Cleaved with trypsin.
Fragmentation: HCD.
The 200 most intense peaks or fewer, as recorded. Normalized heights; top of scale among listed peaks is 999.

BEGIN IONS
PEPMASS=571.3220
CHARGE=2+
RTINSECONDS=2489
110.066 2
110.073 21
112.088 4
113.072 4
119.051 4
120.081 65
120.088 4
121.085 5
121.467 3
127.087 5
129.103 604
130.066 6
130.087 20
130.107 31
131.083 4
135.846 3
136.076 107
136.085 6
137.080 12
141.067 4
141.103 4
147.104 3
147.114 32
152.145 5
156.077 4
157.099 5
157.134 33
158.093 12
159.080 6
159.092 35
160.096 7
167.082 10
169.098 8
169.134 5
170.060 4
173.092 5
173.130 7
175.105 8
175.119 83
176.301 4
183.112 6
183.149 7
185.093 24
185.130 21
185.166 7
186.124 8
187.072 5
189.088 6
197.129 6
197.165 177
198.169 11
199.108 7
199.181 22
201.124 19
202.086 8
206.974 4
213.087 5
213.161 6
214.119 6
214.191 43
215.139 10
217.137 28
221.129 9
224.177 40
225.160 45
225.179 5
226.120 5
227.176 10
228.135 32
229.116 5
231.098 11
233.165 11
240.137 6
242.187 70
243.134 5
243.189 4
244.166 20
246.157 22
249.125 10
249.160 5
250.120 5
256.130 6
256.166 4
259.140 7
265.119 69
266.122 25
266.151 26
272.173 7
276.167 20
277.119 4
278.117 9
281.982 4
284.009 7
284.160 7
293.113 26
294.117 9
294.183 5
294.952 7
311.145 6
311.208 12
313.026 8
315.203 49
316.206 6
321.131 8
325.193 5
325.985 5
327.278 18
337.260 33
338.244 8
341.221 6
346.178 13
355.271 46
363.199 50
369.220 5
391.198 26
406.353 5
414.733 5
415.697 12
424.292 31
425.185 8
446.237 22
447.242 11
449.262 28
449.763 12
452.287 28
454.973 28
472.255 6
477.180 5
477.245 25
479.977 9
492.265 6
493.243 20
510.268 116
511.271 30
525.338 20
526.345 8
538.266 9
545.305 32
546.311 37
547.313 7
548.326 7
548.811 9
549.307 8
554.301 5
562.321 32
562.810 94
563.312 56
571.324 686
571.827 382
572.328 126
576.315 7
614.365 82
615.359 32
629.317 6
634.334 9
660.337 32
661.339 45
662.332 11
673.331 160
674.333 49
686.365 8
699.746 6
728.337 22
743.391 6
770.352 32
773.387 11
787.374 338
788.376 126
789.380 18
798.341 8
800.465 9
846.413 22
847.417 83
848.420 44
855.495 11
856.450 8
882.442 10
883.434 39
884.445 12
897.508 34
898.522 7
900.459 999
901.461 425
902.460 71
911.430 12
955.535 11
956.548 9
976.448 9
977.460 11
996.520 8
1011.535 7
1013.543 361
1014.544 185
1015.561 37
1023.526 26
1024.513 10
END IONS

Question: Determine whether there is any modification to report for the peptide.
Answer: Nope.

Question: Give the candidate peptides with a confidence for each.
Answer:
1) KILNYFSTR (confidence 99%)

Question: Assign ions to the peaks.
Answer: 900.459 (y(7)+), 571.324 (prec++), 901.461 (y(7)+ M+1), 571.827 (prec++ M+1), 1013.543 (y(8)+), 787.374 (y(6)+), 1014.544 (y(8)+ M+1), 673.331 (y(5)+), 572.328 (prec++ M+2), 788.376 (y(6)+ M+1), 510.268 (y(4)+), 136.076 (Imm-Y), 562.810 (prec-NH3++), 175.119 (y(1)+), 614.365 (b(5)-H2O+), 902.460 (y(7)+ M+2), 242.187 (b(2)+), 120.081 (Imm-F), 563.312 (prec-NH3++ M+1), 363.199 (y(3)+), 674.333 (y(5)+ M+1), 355.271 (b(3)+), 225.160 (b(2)-NH3+), 214.191 (a(2)+), 224.177 (b(2)-H2O+), 883.434 (y(7)-NH3+), 337.260 (b(3)-H2O+), 228.135 (internal LN), 562.321 (prec-H2O++), 770.352 (y(6)-NH3+), 511.271 (y(4)+ M+1), 452.287 (b(4)-NH3+), 391.198 (internal LNY), 199.181 (internal IL-CO), 493.243 (y(4)-NH3+), 276.167 (y(2)+), 789.380 (y(6)+ M+2), 327.278 (a(3)+), 137.080 (Imm-Y M+1), 884.445 (y(7)-NH3+ M+1), 158.093 (y(1)-NH3+), 882.442 (y(7)-H2O+), 227.176 (internal IL), 538.266 (internal LNYF), 996.520 (y(8)-NH3+), 338.244 (b(3)-NH3+), 425.185 (internal NYF), 259.140 (y(2)-NH3+), 341.221 (internal ILN), 189.088 (internal ST), 121.085 (Imm-F M+1), 225.179 (b(2)-H2O+ M+1), 243.189 (b(2)+ M+1), 112.088 (Imm-R-NH3)

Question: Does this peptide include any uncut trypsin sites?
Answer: The missed-cleavage count is 1, with no cut after K1.